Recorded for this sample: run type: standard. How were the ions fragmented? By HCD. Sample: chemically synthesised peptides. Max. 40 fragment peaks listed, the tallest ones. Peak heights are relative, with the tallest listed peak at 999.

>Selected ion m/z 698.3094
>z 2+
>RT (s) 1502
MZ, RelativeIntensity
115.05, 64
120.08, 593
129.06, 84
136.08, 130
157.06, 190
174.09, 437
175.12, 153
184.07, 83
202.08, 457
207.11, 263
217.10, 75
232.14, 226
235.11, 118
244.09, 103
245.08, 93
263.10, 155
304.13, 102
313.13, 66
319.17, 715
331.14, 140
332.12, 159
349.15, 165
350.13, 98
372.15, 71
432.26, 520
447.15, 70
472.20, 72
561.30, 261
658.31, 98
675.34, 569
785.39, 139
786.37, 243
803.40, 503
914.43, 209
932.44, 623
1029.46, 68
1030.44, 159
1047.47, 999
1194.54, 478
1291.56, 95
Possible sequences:
1. NSFDEQNEISGR (99%)
Calculated mass: 1394.6062 Da
Cleavages seen: 10 of 11
Fragment annotation: y9 (1047.47), y3 (319.17), y8 (932.44), imm F (120.08), y6 (675.34), y4 (432.26), y7 (803.40), y10 (1194.54), b2 (202.08), a2 (174.09), internal SF-CO (207.11), y5 (561.30), y7-NH3 (786.37), y2 (232.14), y8-H2O (914.43), b3 (349.15), b3-NH3 (332.12), y9-NH3 (1030.44), internal FD (263.10), y1 (175.12), b3-H2O (331.14), y7-H2O (785.39), internal SF (235.11), internal NE (244.09), internal SFD (350.13), y6-NH3 (658.31), internal DE (245.08), b2-H2O (184.07), internal SF-H2O (217.10), internal EQN (372.15), b4-NH3 (447.15), y9-H2O (1029.46)